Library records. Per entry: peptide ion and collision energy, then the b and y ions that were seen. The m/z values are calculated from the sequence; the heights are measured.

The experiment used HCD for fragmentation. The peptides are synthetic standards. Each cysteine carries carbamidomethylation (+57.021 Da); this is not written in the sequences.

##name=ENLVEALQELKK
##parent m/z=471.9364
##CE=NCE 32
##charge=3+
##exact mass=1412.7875
|mass|Abundance %|assignment|
|-----|-----|-----|
|147.113|41|y1|
|194.650|1|y3++|
|244.093|36|b2|
|275.208|41|y2|
|323.200|10|y5++|
|357.177|12|b3|
|379.742|39|y6++|
|388.292|35|y3|
|415.261|58|y7++|
|456.245|3|b4|
|479.782|100|y8++|
|517.334|59|y4|
|529.316|89|y9++|
|585.288|2|b5|
|585.858|24|y10++|
|642.880|3|y11++|
|645.393|85|y5|
|656.325|6|b6|
|758.477|62|y6|
|829.514|84|y7|
|958.557|66|y8|
|1057.625|10|y9|

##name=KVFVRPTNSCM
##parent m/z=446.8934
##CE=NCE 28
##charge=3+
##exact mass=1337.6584
|mass|Abundance %|assignment|
|-----|-----|-----|
|150.058|92|y1|
|228.171|12|b2|
|310.089|12|y2|
|315.708|5|b5++|
|375.239|2|b3|
|397.121|2|y3|
|414.758|8|b7++|
|471.780|40|b8++|
|515.296|100|b9++|
|595.311|67|b10++|
|630.409|4|b5|
|942.552|3|b8|
|1029.584|4|b9|

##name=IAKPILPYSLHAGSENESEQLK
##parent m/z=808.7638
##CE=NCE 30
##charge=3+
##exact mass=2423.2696
|mass|Abundance %|assignment|
|-----|-----|-----|
|147.113|9|y1|
|185.128|7|b2|
|260.197|9|y2|
|313.223|3|b3|
|388.255|4|y3|
|410.276|3|b4|
|604.330|8|y5|
|636.444|9|b6|
|664.807|12|y12++|
|764.866|3|y14++|
|847.416|8|y7|
|894.924|81|y16++|
|951.466|27|y17++|
|976.458|4|y8|
|1008.008|9|y18++|
|1056.534|100|y19++|
|1063.490|3|y9|
|1120.512|30|y10|
|1191.549|27|y11|
|1328.608|18|y12|
|1528.724|3|y14|

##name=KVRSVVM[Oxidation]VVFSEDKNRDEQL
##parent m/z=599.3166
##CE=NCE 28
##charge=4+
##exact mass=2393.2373
|mass|Abundance %|assignment|
|-----|-----|-----|
|132.102|34|y1|
|260.160|5|y2|
|285.690|6|b5++|
|335.224|25|b6++|
|389.203|3|y3|
|408.742|58|b7++|
|451.738|13|y7++|
|458.276|66|b8++|
|493.907|3|y12+++|
|507.810|35|b9++|
|509.252|26|y8++|
|570.372|15|b5|
|573.773|3|y9++|
|575.942|9|y14+++|
|581.344|11|b10++|
|608.965|4|y15+++|
|617.289|27|y10++|
|624.860|7|b11++|
|660.331|8|y5|
|689.382|8|b12++|
|690.823|100|y11++|
|712.369|17|b18+++|
|723.032|5|y18+++|
|740.357|76|y12++|
|746.895|9|b13++|
|755.055|13|b19+++|
|756.055|27|y19+++|
|774.374|14|y6|
|789.892|52|y13++|
|816.476|9|b7|
|863.409|21|y14++|
|902.469|3|y7|
|912.943|3|y15++|
|915.544|5|b8|
|1014.613|3|b9|
|1017.496|5|y8|
|1146.539|3|y9|

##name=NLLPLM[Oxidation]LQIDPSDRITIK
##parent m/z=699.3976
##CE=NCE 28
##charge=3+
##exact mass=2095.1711
|mass|Abundance %|assignment|
|-----|-----|-----|
|147.113|2|y1|
|228.134|27|b2|
|260.197|1|y2|
|315.719|1|y5++|
|341.218|28|b3|
|361.245|1|y3|
|465.274|9|y8++|
|630.430|2|y5|
|643.359|1|y11++|
|745.457|1|y6|
|773.419|5|y13++|
|829.961|3|y14++|
|878.487|100|y15++|
|929.541|13|y8|
|935.029|25|y16++|
|1044.568|3|y9|
|1157.652|2|y10|
|1285.711|1|y11|
|1398.795|1|y12|

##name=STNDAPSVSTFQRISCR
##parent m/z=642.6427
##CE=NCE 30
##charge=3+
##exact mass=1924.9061
|mass|Abundance %|assignment|
|-----|-----|-----|
|175.119|2|y1|
|189.087|7|b2|
|303.130|1|b3|
|335.150|1|y2|
|418.157|5|b4|
|422.182|1|y3|
|483.751|1|y7++|
|489.194|1|b5|
|534.274|1|y8++|
|535.266|1|y4|
|577.790|5|y9++|
|627.325|3|y10++|
|670.841|7|y11++|
|719.367|100|y12++|
|754.886|32|y13++|
|812.399|15|y14++|
|869.420|22|y15++|

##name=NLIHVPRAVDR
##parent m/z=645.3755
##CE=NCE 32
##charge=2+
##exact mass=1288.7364
|mass|Abundance %|assignment|
|-----|-----|-----|
|175.119|100|y1|
|228.134|23|b2|
|290.146|2|y2|
|341.218|7|b3|
|460.251|3|y4|
|475.270|21|y8++|
|478.277|22|b4|
|531.812|16|y9++|
|558.320|3|b10++|
|577.346|15|b5|
|588.354|4|y10++|
|713.405|9|y6|
|812.474|4|y7|
|949.533|5|y8|
|1000.605|1|b9|
|1115.632|67|b10|

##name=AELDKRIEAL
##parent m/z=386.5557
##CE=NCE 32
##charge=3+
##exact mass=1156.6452
|mass|Abundance %|assignment|
|-----|-----|-----|
|132.102|90|y1|
|201.087|100|b2|
|203.139|28|y2|
|314.171|7|b3|
|357.201|16|b6++|
|365.235|20|y6++|
|413.743|20|b7++|
|422.748|20|y7++|
|429.198|2|b4|
|478.264|31|b8++|
|479.290|28|y8++|
|513.783|5|b9++|
|543.811|8|y9++|
|601.367|18|y5|
|713.394|68|b6|
|729.462|49|y6|
|826.478|53|b7|
|844.489|73|y7|
|955.521|14|b8|